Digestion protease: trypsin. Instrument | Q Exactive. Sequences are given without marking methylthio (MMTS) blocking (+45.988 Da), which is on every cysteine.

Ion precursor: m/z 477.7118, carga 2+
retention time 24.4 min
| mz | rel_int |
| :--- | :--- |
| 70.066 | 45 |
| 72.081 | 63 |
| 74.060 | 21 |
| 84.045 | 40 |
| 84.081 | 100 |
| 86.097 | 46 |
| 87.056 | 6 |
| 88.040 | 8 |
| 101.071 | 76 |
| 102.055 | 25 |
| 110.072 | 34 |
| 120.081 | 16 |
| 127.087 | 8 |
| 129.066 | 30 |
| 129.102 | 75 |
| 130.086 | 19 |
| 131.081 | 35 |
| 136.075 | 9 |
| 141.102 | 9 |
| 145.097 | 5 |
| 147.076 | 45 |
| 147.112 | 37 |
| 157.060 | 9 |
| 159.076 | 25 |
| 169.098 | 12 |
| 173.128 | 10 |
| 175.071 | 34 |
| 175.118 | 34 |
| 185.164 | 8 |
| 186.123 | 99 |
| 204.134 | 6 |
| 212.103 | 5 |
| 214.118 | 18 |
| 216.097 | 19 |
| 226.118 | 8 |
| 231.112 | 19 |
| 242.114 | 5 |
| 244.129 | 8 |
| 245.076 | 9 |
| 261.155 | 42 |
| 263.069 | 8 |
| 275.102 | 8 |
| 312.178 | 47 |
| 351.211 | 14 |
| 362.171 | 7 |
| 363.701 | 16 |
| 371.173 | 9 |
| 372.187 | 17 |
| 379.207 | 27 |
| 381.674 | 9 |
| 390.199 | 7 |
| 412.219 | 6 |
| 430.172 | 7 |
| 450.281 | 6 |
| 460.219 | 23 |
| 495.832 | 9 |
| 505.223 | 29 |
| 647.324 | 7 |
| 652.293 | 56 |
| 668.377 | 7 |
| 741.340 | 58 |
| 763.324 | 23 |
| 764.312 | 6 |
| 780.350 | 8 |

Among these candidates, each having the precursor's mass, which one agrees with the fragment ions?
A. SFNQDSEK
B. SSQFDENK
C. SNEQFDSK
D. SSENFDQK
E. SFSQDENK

Selected: B, SSQFDENK. Tally of matched b and y ions: 1 for A, 7 for B, 1 for C, 4 for D and 4 for E.

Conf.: near certain, 99%
Fragment annotation: 84.045 [E-H2O immonium]; 84.081 [K-NH3 immonium]; 87.056 [N immonium]; 88.040 [D immonium]; 101.071 [Q immonium]; 102.055 [E immonium]; 120.081 [F immonium]; 129.102 [y1-H2O]; 130.086 [y1-NH3]; 147.076 [a2]; 147.112 [y1]; 157.060 [b2-H2O]; 175.071 [b2]; 244.129 [y2-NH3]; 261.155 [y2]; 372.187 [y3-H2O]; 381.674 [y6-H2O^2]; 390.199 [y3]; 505.223 [y4]; 652.293 [y5]; 763.324 [y6-NH3]; 780.350 [y6]